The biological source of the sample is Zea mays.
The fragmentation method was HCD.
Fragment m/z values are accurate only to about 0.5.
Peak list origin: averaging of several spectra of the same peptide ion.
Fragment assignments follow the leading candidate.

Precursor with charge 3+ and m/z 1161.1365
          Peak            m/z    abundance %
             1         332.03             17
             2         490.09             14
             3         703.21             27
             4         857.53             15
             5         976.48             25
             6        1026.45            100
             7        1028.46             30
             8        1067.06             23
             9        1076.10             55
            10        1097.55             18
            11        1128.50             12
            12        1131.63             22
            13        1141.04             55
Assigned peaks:
* 490.09 = y4
* 703.21 = y6
* 857.53 = b8-17
ID: SLNESEDVDVDPHAM[+15.9949]DNNIDEM[+15.9949]EM[+15.9949]VNEDAR
How sure: 0.60